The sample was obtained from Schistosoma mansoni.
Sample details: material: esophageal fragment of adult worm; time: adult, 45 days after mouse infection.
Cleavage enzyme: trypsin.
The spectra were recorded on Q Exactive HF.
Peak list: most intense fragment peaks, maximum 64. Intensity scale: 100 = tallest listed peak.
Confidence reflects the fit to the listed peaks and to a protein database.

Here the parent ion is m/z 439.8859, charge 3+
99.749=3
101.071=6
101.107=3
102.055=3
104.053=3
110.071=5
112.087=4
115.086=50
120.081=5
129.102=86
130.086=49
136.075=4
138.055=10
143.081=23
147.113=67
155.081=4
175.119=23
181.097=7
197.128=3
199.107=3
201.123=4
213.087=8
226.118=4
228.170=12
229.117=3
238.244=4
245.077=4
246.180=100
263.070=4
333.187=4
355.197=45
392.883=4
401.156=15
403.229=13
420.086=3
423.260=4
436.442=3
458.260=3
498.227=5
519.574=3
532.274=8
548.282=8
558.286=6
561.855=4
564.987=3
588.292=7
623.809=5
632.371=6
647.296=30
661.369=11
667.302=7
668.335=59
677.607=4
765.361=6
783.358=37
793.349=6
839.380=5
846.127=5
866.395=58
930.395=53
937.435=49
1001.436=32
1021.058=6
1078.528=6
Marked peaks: imm. K 101.11, imm. E 102.06, imm. M 104.05, imm. R-NH3 112.09, a2+ 115.09, y1-H2O+ 129.10, y1-NH3+ 130.09, b2+ 143.08, y1+ 147.11, b3-CH4SO+ 226.12, y2-H2O+ 228.17, y2+ 246.18, y4+ 458.26, int. REPD 498.23, y10++ 588.29, y11++ 623.81
Match: AAM[Oxidation]DGIREPDVK (0.90)
Modifications: oxidation on M3; Monoisotopic mass: 1316.6395 Da; Precursor mass error: -2.7 ppm